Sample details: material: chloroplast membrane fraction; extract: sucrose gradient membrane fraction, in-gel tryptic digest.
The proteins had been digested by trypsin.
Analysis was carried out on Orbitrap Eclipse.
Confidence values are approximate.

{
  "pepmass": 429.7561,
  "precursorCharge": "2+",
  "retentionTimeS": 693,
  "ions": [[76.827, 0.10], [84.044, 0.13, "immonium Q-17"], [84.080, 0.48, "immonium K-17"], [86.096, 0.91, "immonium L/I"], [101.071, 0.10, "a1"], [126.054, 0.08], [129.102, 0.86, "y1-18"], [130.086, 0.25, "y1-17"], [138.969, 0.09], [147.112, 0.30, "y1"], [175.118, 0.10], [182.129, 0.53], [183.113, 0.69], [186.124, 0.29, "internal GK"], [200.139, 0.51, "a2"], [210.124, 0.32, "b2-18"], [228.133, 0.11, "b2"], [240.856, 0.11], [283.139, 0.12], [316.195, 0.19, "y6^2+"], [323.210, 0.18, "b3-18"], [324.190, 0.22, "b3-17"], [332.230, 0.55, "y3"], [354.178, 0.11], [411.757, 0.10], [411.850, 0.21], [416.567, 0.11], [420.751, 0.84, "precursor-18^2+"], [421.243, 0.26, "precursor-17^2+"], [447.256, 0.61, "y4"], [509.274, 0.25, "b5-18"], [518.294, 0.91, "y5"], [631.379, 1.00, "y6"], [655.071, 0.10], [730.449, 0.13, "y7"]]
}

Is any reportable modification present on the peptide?
Yes, it bears deamidation on N5.

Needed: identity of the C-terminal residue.
Lysine (K).

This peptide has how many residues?
Residues: 8.

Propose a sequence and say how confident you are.
QVLAN[+0.9840]GKK, very high, 99%

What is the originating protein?
Cytochrome f (petA, P00155, Pisum sativum), residues 94 to 101 (other genes whose proteins hold it: 3).

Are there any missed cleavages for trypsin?
1 altogether: after K7.

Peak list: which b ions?
b2.

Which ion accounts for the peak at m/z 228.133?
m/z: 228.133 | Ion: b2 | Description: the first 2 residues (QV), charge 1+